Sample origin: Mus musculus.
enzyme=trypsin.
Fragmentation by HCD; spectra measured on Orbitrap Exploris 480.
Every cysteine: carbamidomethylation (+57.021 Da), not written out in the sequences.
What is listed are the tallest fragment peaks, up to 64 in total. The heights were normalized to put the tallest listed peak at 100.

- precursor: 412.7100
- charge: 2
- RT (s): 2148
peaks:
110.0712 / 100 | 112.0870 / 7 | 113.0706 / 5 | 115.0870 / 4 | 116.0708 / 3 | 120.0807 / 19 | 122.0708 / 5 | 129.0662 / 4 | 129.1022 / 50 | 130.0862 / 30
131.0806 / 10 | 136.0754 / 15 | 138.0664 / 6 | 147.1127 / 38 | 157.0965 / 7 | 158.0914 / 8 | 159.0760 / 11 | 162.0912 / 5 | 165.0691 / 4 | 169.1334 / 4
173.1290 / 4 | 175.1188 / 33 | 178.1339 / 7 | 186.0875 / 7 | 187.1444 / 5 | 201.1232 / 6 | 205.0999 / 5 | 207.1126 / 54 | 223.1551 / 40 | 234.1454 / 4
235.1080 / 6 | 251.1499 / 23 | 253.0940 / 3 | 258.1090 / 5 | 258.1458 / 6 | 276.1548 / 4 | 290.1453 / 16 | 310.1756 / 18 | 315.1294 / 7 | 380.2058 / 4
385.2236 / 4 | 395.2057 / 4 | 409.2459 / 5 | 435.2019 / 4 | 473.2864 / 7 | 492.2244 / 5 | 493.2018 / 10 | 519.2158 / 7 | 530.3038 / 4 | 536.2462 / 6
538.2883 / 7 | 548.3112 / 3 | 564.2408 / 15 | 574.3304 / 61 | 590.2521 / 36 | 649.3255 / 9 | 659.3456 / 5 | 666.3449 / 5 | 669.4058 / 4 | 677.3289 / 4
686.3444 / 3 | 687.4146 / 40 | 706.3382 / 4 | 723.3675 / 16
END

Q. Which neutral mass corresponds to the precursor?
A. From (m/z − 1.00728) × 2 we get 823.405 Da.

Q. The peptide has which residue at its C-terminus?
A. The residue is lysine (K).

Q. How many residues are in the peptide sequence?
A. The peptide has 7 residues.

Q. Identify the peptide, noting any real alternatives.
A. TGQEVYK - confident

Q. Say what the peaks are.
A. 129.1022 [y1-H2O], 130.0862 [y1-NH3], 131.0806 [a2], 136.0754 [imm(Y)], 147.1127 [y1], 159.0760 [b2], 310.1756 [y2], 409.2459 [y3], 538.2883 [y4], 666.3449 [y5], 706.3382 [y6-NH3], 723.3675 [y6]

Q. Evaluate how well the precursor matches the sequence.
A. The expected m/z is 412.7111, making the error -2.6 ppm.